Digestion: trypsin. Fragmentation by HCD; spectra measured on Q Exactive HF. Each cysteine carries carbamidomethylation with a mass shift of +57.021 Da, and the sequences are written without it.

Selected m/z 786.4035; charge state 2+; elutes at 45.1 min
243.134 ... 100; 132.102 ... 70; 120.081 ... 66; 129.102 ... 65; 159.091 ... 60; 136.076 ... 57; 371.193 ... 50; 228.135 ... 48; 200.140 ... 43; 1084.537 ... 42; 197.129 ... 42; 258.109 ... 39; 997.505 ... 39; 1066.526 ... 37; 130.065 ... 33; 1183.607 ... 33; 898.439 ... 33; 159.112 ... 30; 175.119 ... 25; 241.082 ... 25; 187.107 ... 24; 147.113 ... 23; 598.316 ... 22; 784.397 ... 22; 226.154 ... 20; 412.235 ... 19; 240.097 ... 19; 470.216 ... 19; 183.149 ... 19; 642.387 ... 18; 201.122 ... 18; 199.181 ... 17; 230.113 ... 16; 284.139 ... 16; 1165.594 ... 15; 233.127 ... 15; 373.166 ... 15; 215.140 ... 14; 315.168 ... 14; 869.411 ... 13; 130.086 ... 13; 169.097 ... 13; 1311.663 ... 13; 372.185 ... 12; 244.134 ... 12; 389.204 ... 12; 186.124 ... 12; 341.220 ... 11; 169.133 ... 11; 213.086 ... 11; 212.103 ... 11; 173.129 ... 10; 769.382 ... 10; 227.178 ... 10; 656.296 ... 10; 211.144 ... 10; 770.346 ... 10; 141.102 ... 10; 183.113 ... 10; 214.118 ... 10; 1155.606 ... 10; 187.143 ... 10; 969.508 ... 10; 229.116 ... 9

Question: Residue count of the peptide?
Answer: 12 amino acid residues.

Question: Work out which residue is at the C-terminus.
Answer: The residue is leucine or isoleucine (L/I).

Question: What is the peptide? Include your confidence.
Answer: {"KPWWWNVSVQEL": "high, 99%"}

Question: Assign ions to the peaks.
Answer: 132.102: y1+, 159.091: immonium W, 226.154: b2+, 243.134: y2-H2O+, 315.168: int. SVQ, 371.193: y3-H2O+, 389.204: y3+, 412.235: b3+, 470.216: int. PWW, 598.316: b4+, 656.296: int. PWWW, 770.346: int. PWWWN, 784.397: b5+, 869.411: int. PWWWNV, 898.439: b6+, 969.508: a7+, 997.505: b7+, 1066.526: b8-H2O+, 1084.537: b8+, 1155.606: a9+, 1165.594: b9-H2O+, 1183.607: b9+, 1311.663: b10+

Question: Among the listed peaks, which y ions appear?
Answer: y1 and y3.

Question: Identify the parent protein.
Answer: Cystathionine beta-synthase (CBS, A0A8V0Y6C9), residues 433 to 444.

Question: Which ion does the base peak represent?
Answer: mz=243.134; ion=y2-H2O+; description=the last 2 residues (EL), charge 1+ after loss of water

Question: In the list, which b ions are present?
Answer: b2, b3, b4, b5, b6, b7, b8, b9 and b10.